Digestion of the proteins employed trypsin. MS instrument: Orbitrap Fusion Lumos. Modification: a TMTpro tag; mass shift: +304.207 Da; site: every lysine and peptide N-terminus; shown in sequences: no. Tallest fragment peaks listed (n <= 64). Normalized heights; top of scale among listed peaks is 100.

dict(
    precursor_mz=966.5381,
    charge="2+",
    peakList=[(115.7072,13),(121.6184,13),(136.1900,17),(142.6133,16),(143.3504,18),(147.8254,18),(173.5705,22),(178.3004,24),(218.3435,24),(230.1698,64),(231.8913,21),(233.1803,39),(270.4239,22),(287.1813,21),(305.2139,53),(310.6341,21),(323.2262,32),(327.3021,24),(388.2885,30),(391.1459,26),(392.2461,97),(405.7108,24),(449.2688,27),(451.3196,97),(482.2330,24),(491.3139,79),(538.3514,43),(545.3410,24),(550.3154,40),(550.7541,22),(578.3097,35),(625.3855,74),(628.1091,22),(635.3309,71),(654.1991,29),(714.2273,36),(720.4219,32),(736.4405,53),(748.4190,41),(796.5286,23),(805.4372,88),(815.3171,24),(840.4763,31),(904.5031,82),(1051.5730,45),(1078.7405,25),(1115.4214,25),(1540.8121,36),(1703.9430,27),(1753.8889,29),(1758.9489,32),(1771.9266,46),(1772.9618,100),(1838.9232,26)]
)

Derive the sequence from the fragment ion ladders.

The precursor sits at m/z 966.5381 with charge 2+, so the neutral mass is 1931.062 Da.

y series (read from the C-terminus; start 19.018, water plus a proton):
y1 451.3196: +432.3018 = K(+304.21)
y2 538.3514: +87.0318 = S
y3 625.3855: +87.0341 = S
Taking the last y ion from MH+ leaves 1306.68 = unidentified residues

The b series is read from the N-terminus and starts from a proton (1.007):
b1 392.2461: +391.2388 = S with the terminal +304.21
b2 449.2688: +57.0227 = G
b3 578.3097: +129.0409 = E
b4 635.3309: +57.0212 = G
b5 748.4190: +113.0881 = L/I
b6 805.4372: +57.0182 = G
b7 904.5031: +99.0659 = V
b8 1051.5730: +147.0699 = F

Across the two ladders, b 1051.5730 to the complement of y 625.3855: 256.12 = a gap consistent with Q + Q

What the steps support is SGEGLGVF[gap 256.12]SSK; they leave the rest open. L stands for leucine or isoleucine, which have the same mass.

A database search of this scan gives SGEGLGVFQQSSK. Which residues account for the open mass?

QQ weighs 256.117, for the gap of 256.12.
Total: 1931.061 Da calculated, 1931.062 Da from the precursor.

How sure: very high
Assigned peaks: 305.2139 -> cleaved tag, 392.2461 -> b1, 449.2688 -> b2, 451.3196 -> y1, 538.3514 -> y2, 550.3154 -> a3, 578.3097 -> b3, 625.3855 -> y3, 635.3309 -> b4, 720.4219 -> a5, 748.4190 -> b5, 805.4372 -> b6, 904.5031 -> b7, 1051.5730 -> b8